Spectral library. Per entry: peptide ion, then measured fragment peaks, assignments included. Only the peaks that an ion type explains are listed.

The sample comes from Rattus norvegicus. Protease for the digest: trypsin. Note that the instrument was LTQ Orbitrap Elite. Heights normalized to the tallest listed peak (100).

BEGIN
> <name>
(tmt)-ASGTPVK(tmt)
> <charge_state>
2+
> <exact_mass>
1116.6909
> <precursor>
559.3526
m/z  int %  Annotation
230.170  100  tag ion
273.212  15  a1
301.208  27  b1
376.275  50  y1
388.239  14  b2
475.342  7  y2
518.314  15  a4
546.308  39  b4
550.347  12  prec-H2O^2+
572.397  70  y3
673.445  11  y4
730.470  10  y5
742.431  14  b6
817.502  15  y6
END
Certainty: 99%

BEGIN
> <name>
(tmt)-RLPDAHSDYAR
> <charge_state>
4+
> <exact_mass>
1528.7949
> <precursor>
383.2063
m/z  int %  Annotation
110.071  100  imm(H)
112.087  5  imm(R-NH3)
136.076  27  imm(Y)
158.093  9  y1-NH3
175.119  33  y1
193.640  8  b1^2+
203.066  5  internal-SD
209.104  6  internal-AH
229.130  9  y2-NH3
230.170  17  tag ion
235.109  3  internal-YA
246.156  19  y2
298.707  3  b3^2+
356.221  83  b4^2+
374.674  6  y6^2+
391.739  17  b5^2+
409.219  33  y3
482.329  11  b2-NH3
524.246  13  y4
611.278  21  y5
694.415  6  b4-NH3
END
Certainty: 99%

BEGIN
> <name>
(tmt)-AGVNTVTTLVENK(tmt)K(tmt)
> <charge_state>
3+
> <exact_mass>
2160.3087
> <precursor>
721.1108
m/z  int %  Annotation
102.055  5  imm(E)
230.170  100  tag ion
273.212  13  a1
301.207  11  b1
330.232  3  a2
358.229  13  b2
367.271  4  y2^2+
372.188  4  internal-GVNT
376.275  27  y1
424.291  11  y3^2+
429.303  10  a3
457.297  10  b3
488.815  6  y4^2+
538.350  7  y5^2+
571.339  12  b4
594.892  5  y6^2+
644.394  4  a5
645.416  5  y7^2+
654.382  6  b5-H2O
672.387  20  b5
695.937  10  y8^2+
715.113  5  prec-H2O^3+
715.442  12  prec-NH3^3+
733.540  5  y2
771.454  13  b6
847.588  8  y3
853.024  5  y11^2+
872.515  8  b7
955.538  9  b8-H2O
959.610  3  y4-NH3
973.569  7  b8
976.621  18  y4
1075.705  13  y5
1086.655  4  b9
1289.845  6  y7
1390.879  9  y8
1705.043  4  y11
END
Certainty: 99%

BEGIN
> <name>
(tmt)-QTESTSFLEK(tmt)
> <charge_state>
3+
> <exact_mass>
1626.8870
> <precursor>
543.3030
m/z  int %  Annotation
102.055  7  imm(E)
120.081  100  imm(F)
171.076  7  internal-ST-H2O
189.086  2  internal-ST
207.113  10  internal-SF-CO
215.139  4  internal-LE-CO
230.170  37  tag ion
235.108  3  internal-SF
243.133  2  internal-LE
244.157  4  y2-H2O^2+
309.705  2  y3^2+
330.234  3  a1
358.229  13  b1
376.276  60  y1
431.282  2  a2
441.267  5  b2-H2O
459.276  14  b2
487.307  11  y2-H2O
505.318  100  y2
560.324  6  a3
570.307  2  b3-H2O
588.319  35  b3
600.392  2  y3-H2O
618.402  53  y3
647.357  4  a4
657.341  9  b4-H2O
675.351  22  b4
748.404  6  a5
758.389  15  b5-H2O
765.471  11  y4
776.399  17  b5
835.436  9  a6
845.420  32  b6-H2O
852.502  5  y5
863.430  36  b6
982.505  9  a7
992.490  6  b7-H2O
1010.499  11  b7
END
Certainty: 99%